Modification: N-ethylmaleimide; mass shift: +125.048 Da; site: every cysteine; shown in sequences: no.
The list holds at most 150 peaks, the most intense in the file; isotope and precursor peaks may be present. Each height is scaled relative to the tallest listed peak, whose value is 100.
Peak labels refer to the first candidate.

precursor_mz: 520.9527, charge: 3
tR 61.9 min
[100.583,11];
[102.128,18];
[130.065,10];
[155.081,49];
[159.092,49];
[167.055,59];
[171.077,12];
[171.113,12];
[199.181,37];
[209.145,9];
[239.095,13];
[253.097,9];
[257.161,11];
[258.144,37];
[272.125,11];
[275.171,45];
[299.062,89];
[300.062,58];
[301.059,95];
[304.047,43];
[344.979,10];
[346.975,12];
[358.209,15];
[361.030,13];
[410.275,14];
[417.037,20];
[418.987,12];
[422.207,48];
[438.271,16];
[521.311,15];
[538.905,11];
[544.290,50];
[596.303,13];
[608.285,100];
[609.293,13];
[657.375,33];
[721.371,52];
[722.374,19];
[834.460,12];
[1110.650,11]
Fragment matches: [(275.171, "y2 +QK"), (422.207, "y3 +M[Oxidation]"), (608.285, "y4 +W"), (721.371, "y5 +L"), (834.460, "y6 +L"), (257.161, "y2-H2O"), (258.144, "y2-NH3"), (358.209, "y3-CH4SO"), (544.290, "y4-CH4SO"), (657.375, "y5-CH4SO"), (171.077, "b2-H2O"), (272.125, "b3-H2O"), (596.303, "b7-H2O"), (438.271, "internal-PGLGL"), (159.092, "imm. W"), (609.293, "y4 M+1"), (722.374, "y5 M+1")]
Candidate: TSTPGLGLLLWM[Oxidation]QK
Certainty: 90%
Calculated monoisotopic mass: 1559.8382 Da
Mass error: -1.2 ppm
Protein: Thiamine-binding periplasmic protein (thiB, P31550)

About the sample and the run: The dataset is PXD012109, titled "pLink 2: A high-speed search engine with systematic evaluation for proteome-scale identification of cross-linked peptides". Source species: Escherichia coli. Recorded for this sample: material: periplasmic proteins; medium: M9 medium; mixed: unlabeled and 15N-labeled cells; fraction: 7. The digestion used trypsin. Acquisition: HCD on Q Exactive.